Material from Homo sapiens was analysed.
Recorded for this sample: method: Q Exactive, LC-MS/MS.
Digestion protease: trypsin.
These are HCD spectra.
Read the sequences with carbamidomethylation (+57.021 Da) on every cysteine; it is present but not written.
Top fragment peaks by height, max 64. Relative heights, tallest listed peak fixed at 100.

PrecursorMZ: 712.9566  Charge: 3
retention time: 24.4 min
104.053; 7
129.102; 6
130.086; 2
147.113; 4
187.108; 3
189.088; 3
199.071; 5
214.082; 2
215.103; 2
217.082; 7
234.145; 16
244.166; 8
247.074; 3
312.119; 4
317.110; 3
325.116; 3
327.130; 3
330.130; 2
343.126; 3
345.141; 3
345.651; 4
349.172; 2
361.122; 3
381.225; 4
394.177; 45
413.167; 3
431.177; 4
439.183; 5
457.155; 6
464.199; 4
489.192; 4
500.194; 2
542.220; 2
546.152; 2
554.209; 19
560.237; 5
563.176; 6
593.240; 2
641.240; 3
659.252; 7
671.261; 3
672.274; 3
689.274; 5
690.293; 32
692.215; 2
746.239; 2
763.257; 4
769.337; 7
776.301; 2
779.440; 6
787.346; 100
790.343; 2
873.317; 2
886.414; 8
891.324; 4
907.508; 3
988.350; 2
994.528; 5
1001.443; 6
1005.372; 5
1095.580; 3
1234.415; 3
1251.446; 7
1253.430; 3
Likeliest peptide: GSSEQAESDNMDVPPEDDSK
P(correct): 0.99
Mods: none; Elemental formula: C83H129N23O41S; Monoisotopic mass: 2135.8437 Da; Mass error: +2.0 ppm; Share of listed intensity explained: 81%; Backbone bonds with an ion: 15 of 19; Protein match: Interleukin enhancer-binding factor 3 (ILF3, Q12906); Protein positions: 55-74; Organism: Homo sapiens; Residues the ladder does not order: G1-Q5
Ion assignments: y7 787.35, y7(2+) 394.18, y6 690.29, PPEDD internal 554.21, y2 234.15, y8 886.41, immonium M 104.05, y7-18 769.34, SE internal 217.08, b12 1251.45, y9 1001.44, PEDD internal 457.16, y1-18 129.10, PPED internal 439.18, b10 1005.37, SE-18 internal 199.07, b7 689.27, b6 560.24, b5 489.19, y6(2+) 345.65, y1 147.11, y4 464.20, b9 891.32, b7-18 671.26, SDN internal 317.11, b4-18 343.13, b12-17 1234.42, MD internal 247.07, PPEDDS internal 641.24, SEQ internal 345.14, SEQ-18 internal 327.13, SE-28 internal 189.09, DV-28 internal 187.11, b6-18 542.22, y3 349.17, b3-18 214.08, y1-17 130.09, y5 593.24, b10-17 988.35, DV internal 215.10, b9-18 873.32, b8 776.30